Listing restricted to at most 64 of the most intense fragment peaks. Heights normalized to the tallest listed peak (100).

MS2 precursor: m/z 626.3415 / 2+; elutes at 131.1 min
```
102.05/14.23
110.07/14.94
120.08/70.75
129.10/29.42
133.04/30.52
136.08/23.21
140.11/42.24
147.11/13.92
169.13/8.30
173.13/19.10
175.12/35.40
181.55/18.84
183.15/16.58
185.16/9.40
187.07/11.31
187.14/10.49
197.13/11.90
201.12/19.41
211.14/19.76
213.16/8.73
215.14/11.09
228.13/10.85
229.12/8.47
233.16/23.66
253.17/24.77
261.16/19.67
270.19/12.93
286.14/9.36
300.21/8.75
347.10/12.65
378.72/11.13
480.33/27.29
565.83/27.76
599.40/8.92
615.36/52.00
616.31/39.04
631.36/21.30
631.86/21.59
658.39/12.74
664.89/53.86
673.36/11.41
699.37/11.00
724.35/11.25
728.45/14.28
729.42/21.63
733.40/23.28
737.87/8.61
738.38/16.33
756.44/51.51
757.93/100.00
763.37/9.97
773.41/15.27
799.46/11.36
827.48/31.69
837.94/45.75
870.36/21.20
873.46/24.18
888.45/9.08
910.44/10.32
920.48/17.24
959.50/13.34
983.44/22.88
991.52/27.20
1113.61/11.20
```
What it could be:
1. IFAFDLDAK[+56.0262]R 75%
2. anything else 25%
Precursor neutral mass: 1250.668 Da
Fragment annotation: 120.08 -> immonium F | 175.12 -> y1 | 233.16 -> a2 | 261.16 -> b2 | 658.39 -> y5 | 773.41 -> y6 | 920.48 -> y7 | 991.52 -> y8

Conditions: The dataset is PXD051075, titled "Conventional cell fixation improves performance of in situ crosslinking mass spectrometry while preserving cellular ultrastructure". Species in the dataset: Escherichia coli and Homo sapiens. Recorded for this sample: strain: A549; material: cells; treatment: no fixation; dose: 1 mM labeling reagent; time: 30 min labeling; medium: Ham's F-12K with 10% FBS. Protease: trypsin. Which instrument and fragmentation? Orbitrap Eclipse and HCD.